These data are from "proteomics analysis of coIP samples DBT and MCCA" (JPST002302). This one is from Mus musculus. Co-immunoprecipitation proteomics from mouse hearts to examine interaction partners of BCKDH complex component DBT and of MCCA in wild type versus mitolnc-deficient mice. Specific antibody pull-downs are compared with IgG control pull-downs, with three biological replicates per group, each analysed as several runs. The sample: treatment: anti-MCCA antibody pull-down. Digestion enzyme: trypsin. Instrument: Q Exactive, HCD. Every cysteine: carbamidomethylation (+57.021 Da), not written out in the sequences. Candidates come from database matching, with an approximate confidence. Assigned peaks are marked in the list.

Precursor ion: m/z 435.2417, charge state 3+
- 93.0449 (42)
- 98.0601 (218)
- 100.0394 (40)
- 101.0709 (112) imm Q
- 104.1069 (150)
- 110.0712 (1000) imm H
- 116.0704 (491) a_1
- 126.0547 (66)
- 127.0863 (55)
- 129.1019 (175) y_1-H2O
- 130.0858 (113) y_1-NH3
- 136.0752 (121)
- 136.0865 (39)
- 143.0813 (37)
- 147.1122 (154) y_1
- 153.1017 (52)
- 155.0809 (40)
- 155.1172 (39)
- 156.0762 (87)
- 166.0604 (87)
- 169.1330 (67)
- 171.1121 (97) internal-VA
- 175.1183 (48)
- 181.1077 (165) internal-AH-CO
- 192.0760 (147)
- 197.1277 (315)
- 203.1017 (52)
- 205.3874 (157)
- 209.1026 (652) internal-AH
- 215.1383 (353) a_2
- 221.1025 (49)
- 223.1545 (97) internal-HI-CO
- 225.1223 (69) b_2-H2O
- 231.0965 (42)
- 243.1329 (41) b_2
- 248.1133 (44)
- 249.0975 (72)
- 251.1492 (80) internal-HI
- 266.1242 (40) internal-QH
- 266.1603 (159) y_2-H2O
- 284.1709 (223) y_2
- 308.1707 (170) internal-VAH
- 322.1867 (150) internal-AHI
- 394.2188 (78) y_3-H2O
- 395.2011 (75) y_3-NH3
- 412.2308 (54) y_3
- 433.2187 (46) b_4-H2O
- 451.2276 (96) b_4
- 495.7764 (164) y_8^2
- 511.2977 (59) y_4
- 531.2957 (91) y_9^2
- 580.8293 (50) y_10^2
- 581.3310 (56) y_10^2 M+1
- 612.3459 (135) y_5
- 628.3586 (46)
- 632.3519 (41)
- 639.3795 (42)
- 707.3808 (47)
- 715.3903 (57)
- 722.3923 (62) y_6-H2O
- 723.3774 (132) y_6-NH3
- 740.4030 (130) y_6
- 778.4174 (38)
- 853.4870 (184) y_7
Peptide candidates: {"(ac)-TVAHIQTVQHK": "fairly confident"}
Modified residues: acetylation on the N-terminus
Monoisotopic mass: 1302.7044 Da
Matched intensity: 71%
Bond coverage: 10 of 10
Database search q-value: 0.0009
From protein: Long-chain specific acyl-CoA dehydrogenase, mitochondrial (Acadl, P51174)
Protein positions: 323-333
Observed mass: 1302.703 Da